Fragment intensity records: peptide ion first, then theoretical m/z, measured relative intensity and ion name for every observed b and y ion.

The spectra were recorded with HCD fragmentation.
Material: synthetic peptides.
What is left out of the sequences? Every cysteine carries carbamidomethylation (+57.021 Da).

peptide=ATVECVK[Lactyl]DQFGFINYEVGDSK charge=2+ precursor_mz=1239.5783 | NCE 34
[147.113, 15] [y1]
[173.092, 17] [b2]
[234.145, 81] [y2]
[272.160, 12] [b3]
[349.172, 11] [y3]
[401.203, 24] [b4]
[406.193, 100] [y4]
[505.262, 93] [y5]
[634.304, 53] [y6]
[797.368, 49] [y7]
[911.411, 91] [y8]
[1024.495, 39] [y9]
[1171.563, 20] [y10]
[1228.584, 70] [y11]
[1375.653, 33] [y12]
[1503.711, 11] [y13]
[1618.738, 33] [y14]
[1818.854, 13] [y15]

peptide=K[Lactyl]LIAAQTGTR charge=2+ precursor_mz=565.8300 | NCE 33
[175.119, 4] [y1]
[314.207, 30] [b2]
[333.188, 3] [y3]
[409.230, 1] [y8^2+]
[427.292, 16] [b3]
[434.236, 5] [y4]
[498.329, 1] [b4]
[562.294, 9] [y5]
[569.366, 1] [b5]
[633.331, 23] [y6]
[704.369, 68] [y7]
[817.453, 100] [y8]
[930.537, 17] [y9]

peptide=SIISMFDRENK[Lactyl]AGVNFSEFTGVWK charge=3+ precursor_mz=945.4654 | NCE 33
[147.113, 37] [y1]
[201.123, 100] [b2]
[314.207, 81] [b3]
[333.192, 49] [y2]
[401.239, 7] [b4]
[432.261, 13] [y3]
[489.282, 29] [y4]
[532.280, 7] [b5]
[590.330, 19] [y5]
[597.285, 9] [b10^2+]
[697.343, 9] [b11^2+]
[737.398, 22] [y6]
[761.372, 10] [b13^2+]
[866.441, 12] [y7]
[941.462, 9] [b16^2+]
[953.473, 53] [y8]
[1021.010, 15] [y17^2+]
[1078.524, 7] [y18^2+]
[1079.519, 9] [b9]
[1100.541, 25] [y9]
[1193.562, 33] [b10]
[1214.584, 44] [y10]
[1261.094, 21] [y21^2+]
[1317.636, 10] [y22^2+]
[1370.674, 17] [y12]
[1393.678, 10] [b11]
[1441.711, 12] [y13]
[1464.715, 21] [b12]
[1521.737, 18] [b13]

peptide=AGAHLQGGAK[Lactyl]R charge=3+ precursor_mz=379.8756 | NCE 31
[129.066, 94] [b2]
[175.119, 100] [y1]
[188.121, 8] [y2^2+]
[200.103, 4] [b3]
[225.627, 3] [b5^2+]
[252.150, 3] [y4^2+]
[280.661, 7] [y5^2+]
[375.235, 17] [y2]
[401.233, 4] [y7^2+]
[469.762, 32] [y8^2+]
[503.294, 31] [y4]
[505.281, 21] [y9^2+]
[533.791, 73] [y10^2+]
[560.315, 69] [y5]
[635.326, 2] [b7]
[688.374, 33] [y6]
[692.347, 12] [b8]
[801.458, 27] [y7]

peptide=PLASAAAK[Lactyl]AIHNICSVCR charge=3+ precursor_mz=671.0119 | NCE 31
[175.119, 54] [y1]
[211.144, 100] [b2]
[282.181, 47] [b3]
[341.144, 7] [y5^2+]
[369.213, 16] [b4]
[391.724, 5] [b8^2+]
[511.287, 17] [b6]
[715.356, 3] [y11^2+]
[745.893, 3] [b14^2+]
[750.874, 3] [y12^2+]
[782.441, 2] [b8]
[786.393, 7] [y13^2+]
[908.408, 20] [y7]
[1103.621, 3] [b11]
[1158.551, 2] [y9]
[1229.588, 1] [y10]